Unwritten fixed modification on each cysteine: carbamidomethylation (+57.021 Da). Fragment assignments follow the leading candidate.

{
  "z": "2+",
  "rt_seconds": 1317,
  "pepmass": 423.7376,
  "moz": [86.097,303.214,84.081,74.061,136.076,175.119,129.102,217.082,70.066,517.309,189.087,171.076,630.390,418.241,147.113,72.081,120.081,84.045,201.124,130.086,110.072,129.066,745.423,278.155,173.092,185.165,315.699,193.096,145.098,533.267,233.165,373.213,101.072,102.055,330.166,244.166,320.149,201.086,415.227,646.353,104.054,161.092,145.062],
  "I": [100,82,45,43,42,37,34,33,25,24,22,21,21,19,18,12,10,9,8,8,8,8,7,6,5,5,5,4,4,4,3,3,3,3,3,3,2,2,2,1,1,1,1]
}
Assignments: imm V 72.08 | a1 74.06 | imm K-NH3 84.08 | imm L/I 86.10 | y1 175.12 | a2 189.09 | b2 217.08 | y2 303.21 | y5++ 315.70 | b3 330.17 | y6++ 373.21 | p-NH3++ 415.23 | y3 418.24 | y4 517.31 | y5 630.39 | y6 745.42
Top hit: TDLVDKR
Chance of being right: 0.99
Also possible: none close
PTMs: none
Elemental formula: C35H63N11O13
Calculated monoisotopic mass: 845.4607 Da
Bond coverage: 6 of 6
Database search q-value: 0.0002
Measured neutral mass: 845.461 Da
Residues whose order the peaks leave open: none

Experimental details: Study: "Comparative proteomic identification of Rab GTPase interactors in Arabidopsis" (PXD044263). The sample material stems from Arabidopsis thaliana. Digestion enzyme: trypsin. Instrument used: Q Exactive.